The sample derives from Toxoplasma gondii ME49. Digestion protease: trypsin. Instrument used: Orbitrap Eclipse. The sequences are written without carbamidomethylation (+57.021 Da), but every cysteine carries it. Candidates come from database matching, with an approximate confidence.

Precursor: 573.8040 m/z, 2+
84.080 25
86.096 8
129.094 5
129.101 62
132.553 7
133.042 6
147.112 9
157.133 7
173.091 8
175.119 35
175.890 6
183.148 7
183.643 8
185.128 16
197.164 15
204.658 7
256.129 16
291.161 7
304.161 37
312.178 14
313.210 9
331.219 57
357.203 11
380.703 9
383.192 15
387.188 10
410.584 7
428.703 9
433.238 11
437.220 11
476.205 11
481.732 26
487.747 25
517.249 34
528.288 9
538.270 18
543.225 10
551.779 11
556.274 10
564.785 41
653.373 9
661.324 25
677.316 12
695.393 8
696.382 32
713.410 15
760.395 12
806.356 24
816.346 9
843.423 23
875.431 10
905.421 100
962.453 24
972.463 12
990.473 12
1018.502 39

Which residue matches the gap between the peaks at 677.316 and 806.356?
They sit 129.040 apart, and that matches glutamate (E) (residue mass 129.043).

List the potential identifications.
- KIVEEDTNAK: very strong, 99%

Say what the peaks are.
84.080 K-NH3 immonium, 86.096 L/I immonium, 129.101 y1-H2O, 147.112 y1, 433.238 y4, 677.316 y6, 806.356 y7, 905.421 y8, 1018.502 y9

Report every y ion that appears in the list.
y1, y4, y6, y7, y8 and y9.

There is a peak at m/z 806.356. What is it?
The peak at m/z 806.356 is the ion y7, which here means the last 7 residues (EEDTNAK), charge 1+.

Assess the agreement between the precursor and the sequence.
The calculated m/z comes out at 573.8037, for an error of +0.5 ppm.

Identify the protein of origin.
Kinesin heavy chain, putative (TGME49_273560, A0A125YU28), residues 1229 to 1238.